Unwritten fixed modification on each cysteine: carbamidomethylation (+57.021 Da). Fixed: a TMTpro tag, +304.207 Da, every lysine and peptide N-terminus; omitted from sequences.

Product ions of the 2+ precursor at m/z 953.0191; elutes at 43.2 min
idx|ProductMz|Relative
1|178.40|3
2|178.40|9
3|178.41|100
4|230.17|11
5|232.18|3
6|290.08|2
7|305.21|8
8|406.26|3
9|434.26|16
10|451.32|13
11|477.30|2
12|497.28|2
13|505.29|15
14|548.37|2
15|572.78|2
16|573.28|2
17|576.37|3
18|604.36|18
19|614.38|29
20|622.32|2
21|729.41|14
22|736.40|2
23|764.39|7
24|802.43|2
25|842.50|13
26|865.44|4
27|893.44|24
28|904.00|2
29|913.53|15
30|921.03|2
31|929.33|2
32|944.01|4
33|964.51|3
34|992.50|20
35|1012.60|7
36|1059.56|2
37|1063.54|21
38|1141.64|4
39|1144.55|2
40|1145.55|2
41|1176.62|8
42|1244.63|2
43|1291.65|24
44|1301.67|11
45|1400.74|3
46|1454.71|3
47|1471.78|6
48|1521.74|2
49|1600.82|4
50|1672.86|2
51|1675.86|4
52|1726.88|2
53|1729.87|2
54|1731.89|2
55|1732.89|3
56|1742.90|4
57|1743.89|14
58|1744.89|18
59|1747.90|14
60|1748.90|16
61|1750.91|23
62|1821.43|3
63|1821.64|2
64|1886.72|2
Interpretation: EAVCEVALDYK
Chance of being right: 99%
Mods: only the fixed ones
Molecular formula: C72[13C]14H139N15[15N]4O26S
Monoisotopic mass: 1904.0210 Da
Matched intensity: 53%
Bonds covered: 10 of 10
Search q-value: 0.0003
Taxon: Homo sapiens
Stretches of unproven order: none
Annotation: y1 (451.32), y2 (614.38), y3 (729.41), y4 (842.50), y5 (913.53), y6 (1012.60), y7 (1141.64), y8 (1301.67), y9 (1400.74), y10 (1471.78), y10 2+ (736.40), b1 (434.26), b2 (505.29), b3 (604.36), b4 (764.39), b5 (893.44), b6 (992.50), b7 (1063.54), b8 (1176.62), b9 (1291.65), b10 (1454.71), a1 (406.26), a2 (477.30), a3 (576.37), a5 (865.44), a6 (964.51), precursor-H2O 2+ (944.01), CE internal (290.08), tag ion (305.21)

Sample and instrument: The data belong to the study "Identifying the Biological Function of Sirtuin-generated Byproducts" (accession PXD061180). Taxonomy: Homo sapiens. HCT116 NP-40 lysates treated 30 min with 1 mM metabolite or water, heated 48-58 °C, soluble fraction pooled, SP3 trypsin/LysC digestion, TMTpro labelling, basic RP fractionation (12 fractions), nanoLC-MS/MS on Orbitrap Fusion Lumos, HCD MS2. Sample details: strain: HCT116; material: cell lysate; extract: soluble fraction after 48-58 °C heat gradient; multiplexed treatments: water control, O-acetyl-ADP-ribose, ADP-ribose, nicotinamide, NAD, AMP (1 mM each). Proteins were digested with trypsin. The measurements used Orbitrap Fusion Lumos as the mass spectrometer and HCD for fragmentation.